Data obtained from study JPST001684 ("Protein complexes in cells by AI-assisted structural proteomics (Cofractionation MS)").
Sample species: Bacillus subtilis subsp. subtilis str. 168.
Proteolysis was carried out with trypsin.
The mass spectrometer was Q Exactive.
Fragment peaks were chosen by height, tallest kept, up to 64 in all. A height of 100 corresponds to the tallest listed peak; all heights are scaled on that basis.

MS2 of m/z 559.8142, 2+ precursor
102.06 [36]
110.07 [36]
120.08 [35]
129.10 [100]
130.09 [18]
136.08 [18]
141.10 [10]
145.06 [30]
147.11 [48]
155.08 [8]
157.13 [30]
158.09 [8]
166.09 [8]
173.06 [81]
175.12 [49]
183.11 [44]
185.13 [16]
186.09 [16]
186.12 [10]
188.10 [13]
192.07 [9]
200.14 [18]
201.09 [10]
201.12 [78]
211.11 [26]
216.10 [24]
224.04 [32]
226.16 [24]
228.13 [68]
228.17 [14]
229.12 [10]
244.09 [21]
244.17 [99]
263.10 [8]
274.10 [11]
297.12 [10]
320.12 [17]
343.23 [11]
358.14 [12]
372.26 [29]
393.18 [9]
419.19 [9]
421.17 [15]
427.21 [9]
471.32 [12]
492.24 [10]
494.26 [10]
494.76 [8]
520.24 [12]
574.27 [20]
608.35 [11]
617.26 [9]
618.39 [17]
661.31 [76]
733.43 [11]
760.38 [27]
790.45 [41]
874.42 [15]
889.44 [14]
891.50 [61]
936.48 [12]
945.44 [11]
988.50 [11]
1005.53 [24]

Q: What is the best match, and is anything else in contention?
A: INTGDFVKPK (0.99)

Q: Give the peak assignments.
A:
129.10 y1-H2O
244.17 y2
228.13 b2
891.50 y8
147.11 y1
790.45 y7
120.08 imm F
372.26 y3
211.11 b2-NH3
1005.53 y9
226.16 y2-H2O
200.14 a2
130.09 y1-NH3
320.12 GDF internal
618.39 y5
421.17 TGDF internal
471.32 y4
988.50 y9-NH3
733.43 y6
274.10 TGD internal
494.26 y9-H2O²⁺
419.19 GDFV internal
494.76 y9-NH3²⁺